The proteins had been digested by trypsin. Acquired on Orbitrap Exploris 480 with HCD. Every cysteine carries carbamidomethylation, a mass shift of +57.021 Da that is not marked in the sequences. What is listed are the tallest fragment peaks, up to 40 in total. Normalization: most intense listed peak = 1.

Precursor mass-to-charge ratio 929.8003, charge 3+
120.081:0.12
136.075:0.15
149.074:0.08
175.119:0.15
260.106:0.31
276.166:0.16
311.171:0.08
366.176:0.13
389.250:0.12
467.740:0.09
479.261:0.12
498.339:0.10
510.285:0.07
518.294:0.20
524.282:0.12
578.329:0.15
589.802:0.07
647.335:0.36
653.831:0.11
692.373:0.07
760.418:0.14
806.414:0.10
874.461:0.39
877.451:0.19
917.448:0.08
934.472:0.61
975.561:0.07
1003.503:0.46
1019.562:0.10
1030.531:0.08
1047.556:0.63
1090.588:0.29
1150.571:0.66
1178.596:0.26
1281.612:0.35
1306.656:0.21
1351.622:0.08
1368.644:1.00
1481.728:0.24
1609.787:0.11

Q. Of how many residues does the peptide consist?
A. Residue count: 24.

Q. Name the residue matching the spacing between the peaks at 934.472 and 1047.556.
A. The match is leucine or isoleucine (L/I): gap 113.084, residue mass 113.084.

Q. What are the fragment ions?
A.
y1 +R 175.119
y2 +T 276.166
y3 +I 389.250
y4 +E 518.294
y5 +E 647.335
y6 +I 760.418
y7 +N 874.461
y8 +E 1003.503
y9 +F 1150.571
y10 +M 1281.612
y11 +S 1368.644
y12 +I 1481.728
y13 +Q 1609.787
b3 +LDH 366.176
b4 +L 479.261
b5 +V 578.329
b6 +N 692.373
b7 +N 806.414
b8 +A 877.451
b9 +G 934.472
b9++ 467.740
b10 +I 1047.556
b10++ 524.282
b11 +M 1178.596
b11++ 589.802
b12 +Q 1306.656
b12++ 653.831
y11-NH3 1351.622
b9-NH3 917.448
b10-NH3 1030.531
a10 1019.562
internal-MQ 260.106
immonium F 120.081

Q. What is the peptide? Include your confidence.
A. LDHLVNNAGIMQISMFENIEEITR - 0.99

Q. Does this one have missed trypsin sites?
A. No.

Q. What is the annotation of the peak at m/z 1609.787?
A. m/z 1609.787, ion y13, the last 13 residues (QISMFENIEEITR), charge 1+.

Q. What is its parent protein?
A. Short-chain dehydrogenase reductase (A4US35, Brassica napus), residues 126 to 149 (not unique: other genes encoding it, 5).

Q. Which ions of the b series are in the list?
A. b3, b4, b5, b6, b7, b8, b9, b10, b11 and b12.